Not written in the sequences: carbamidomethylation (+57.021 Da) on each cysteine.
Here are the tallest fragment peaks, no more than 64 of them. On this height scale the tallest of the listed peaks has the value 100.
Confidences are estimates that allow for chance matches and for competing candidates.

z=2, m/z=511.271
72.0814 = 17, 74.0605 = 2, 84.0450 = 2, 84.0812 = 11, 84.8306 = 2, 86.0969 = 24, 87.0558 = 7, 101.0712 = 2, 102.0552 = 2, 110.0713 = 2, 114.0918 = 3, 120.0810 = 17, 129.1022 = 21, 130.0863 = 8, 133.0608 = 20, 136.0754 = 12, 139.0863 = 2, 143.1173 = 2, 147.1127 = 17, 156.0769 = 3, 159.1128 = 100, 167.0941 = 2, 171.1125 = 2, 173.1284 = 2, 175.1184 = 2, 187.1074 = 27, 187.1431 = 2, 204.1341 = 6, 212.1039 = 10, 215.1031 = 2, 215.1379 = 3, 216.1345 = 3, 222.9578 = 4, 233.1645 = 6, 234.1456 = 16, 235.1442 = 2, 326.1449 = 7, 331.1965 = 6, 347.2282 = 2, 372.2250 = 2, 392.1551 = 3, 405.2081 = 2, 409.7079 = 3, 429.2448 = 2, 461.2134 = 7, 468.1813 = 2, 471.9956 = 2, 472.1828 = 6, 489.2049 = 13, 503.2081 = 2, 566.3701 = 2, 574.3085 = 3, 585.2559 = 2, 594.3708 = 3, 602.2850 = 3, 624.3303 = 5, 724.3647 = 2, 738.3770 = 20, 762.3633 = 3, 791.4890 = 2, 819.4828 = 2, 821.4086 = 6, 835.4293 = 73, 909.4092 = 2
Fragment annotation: y1 +K at 147.1127; y2 +S at 234.1456; y3 +I at 347.2282; y5 +NY at 624.3303; y6 +N at 738.3770; y7 +P at 835.4293; b2 +SV at 187.1074; y1-H2O at 129.1022; y1-NH3 at 130.0863; y2-H2O at 216.1345; y7-NH3²⁺ at 409.7079; a2 at 159.1128; int PN at 212.1039; int PNN at 326.1449; int NNY at 392.1551; int PNNY at 489.2049; immonium V at 72.0814; immonium K-NH3 at 84.0812; immonium L/I at 86.0969; immonium N at 87.0558; immonium Y at 136.0754
Call: SVPNNYISK (secure, 98%)
Modifications: none; Monoisotopic mass: 1020.5240 Da; Intensity explained: 73%; Bond coverage: 6 of 8; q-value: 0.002; Order taken from the database: S1-V2, N5-Y6

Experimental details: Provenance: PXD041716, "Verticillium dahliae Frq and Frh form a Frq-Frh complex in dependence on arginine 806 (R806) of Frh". Sampled organism(s): Verticillium dahliae JR2. The study tests whether the clock proteins Frq and Frh of the plant pathogenic fungus Verticillium dahliae form a complex, and whether this depends on arginine 806 of Frh. GFP pull-downs from strains expressing Frh-GFP or Frh(R806H)-GFP were compared with a wild-type control carrying free GFP, in three biological replicates. Recorded for this sample: strain: JR2; material: mycelium; medium: simulated xylem medium; time: 2 days; extract: GFP pull-down eluate. The proteins were cleaved with trypsin. Which instrument? Q Exactive HF. Note that fragments of known charge are reported as if singly charged.